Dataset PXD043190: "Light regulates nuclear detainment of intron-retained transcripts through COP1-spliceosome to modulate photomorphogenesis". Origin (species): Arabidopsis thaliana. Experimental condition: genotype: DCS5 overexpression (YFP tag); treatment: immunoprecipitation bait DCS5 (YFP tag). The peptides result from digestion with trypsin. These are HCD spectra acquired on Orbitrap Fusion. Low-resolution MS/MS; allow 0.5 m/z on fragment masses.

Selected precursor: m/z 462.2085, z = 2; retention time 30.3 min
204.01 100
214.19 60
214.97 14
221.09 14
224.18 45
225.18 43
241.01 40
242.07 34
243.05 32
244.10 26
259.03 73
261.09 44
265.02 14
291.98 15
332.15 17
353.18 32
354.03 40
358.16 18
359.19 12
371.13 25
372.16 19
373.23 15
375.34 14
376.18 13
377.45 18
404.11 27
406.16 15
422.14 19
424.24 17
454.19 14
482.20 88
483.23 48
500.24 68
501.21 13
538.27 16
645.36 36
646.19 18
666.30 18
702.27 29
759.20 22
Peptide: QIEEYGGQ
Probability: 99%
Alternatives: none in contention
Modified residues: none | Matched intensity: 46% | Backbone bonds with an ion: 4 of 7 | Measured neutral mass: 922.402 Da | Peptide ends: one end was not made by the enzyme | Stretches of unproven order: Q1-E3, G7-Q8
Fragment ions:
  204.01 y2
  214.19 a2
  224.18 b2-H2O
  261.09 y3
  353.18 b3-H2O
  371.13 b3
  406.16 y4-H2O
  424.24 y4
  482.20 b4-H2O
  500.24 b4
  501.21 b4 isotope
  702.27 b6-H2O
  759.20 b7-H2O